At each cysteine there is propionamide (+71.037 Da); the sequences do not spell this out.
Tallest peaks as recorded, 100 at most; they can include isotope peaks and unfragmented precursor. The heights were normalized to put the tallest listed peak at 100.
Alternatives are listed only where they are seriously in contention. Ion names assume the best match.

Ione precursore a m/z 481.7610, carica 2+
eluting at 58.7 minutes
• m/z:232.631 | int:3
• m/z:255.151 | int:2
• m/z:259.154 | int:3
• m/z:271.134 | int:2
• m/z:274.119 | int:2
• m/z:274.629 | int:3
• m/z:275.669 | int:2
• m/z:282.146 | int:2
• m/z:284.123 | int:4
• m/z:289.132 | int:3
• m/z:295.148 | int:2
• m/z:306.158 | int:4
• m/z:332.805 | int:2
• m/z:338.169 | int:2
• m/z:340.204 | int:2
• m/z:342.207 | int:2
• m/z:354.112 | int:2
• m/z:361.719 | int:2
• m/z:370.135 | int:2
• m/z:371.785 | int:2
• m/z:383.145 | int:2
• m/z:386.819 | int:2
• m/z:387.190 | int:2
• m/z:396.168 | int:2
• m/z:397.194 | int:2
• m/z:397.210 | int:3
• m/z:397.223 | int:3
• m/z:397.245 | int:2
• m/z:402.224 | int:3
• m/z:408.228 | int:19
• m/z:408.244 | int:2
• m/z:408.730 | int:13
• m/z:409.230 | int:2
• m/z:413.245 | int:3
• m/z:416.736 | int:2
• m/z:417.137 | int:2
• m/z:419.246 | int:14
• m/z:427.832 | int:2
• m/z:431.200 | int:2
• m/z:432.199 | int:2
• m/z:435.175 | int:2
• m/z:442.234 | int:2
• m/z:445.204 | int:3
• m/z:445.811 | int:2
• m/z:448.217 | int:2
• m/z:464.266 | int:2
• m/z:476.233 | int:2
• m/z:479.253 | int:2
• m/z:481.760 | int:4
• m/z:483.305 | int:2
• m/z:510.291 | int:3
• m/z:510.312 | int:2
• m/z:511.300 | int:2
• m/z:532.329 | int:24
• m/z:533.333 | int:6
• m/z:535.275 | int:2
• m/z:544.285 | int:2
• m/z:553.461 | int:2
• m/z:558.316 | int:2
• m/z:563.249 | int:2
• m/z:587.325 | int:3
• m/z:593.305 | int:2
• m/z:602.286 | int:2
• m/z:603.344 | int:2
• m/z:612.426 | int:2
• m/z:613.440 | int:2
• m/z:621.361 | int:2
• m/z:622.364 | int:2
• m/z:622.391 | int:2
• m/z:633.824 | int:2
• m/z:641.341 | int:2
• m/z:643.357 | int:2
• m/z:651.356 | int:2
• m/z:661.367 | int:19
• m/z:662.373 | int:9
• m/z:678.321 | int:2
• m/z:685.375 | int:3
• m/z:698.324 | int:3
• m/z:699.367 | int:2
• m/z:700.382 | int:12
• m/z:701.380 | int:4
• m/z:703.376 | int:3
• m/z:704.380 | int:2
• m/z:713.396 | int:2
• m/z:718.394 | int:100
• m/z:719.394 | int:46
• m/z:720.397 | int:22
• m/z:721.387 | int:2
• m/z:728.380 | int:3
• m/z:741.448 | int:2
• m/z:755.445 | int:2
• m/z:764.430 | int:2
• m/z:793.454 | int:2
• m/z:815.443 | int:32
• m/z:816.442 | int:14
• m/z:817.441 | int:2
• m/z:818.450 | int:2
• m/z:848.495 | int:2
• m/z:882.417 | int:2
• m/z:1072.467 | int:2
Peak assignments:
ion	m/z
int PGE	284.123
y2-NH3	289.132
y2	306.158
int PGEL	397.210
y3-NH3	402.224
y7++	408.228
y7++ M+1	408.730
y7++ M+2	409.230
y3	419.246
b4	431.200
p++	481.760
int PGELL	510.291
y4	532.329
y4 M+1	533.333
b5	544.285
y5-H2O	643.357
y5	661.367
y5 M+1	662.373
y6-H2O	700.382
y6-H2O M+1	701.380
y6	718.394
y6 M+1	719.394
y6 M+2	720.397
y7	815.443
y7 M+1	816.442
y7 M+2	817.441
Sequence: FPGELLMR
Estimated confidence: high
Molecular formula: C44H71N11O11S
Share of listed intensity explained: 71%
Precursor neutral mass: 961.507 Da

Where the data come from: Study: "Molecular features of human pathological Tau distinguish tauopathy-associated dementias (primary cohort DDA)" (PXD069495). The material is from Homo sapiens. The sample: material: cerebral cortex; clinical group: Alzheimer disease; extract: sarkosyl-insoluble fraction. The sample was digested using trypsin. The instrument in this experiment was timsTOF Pro.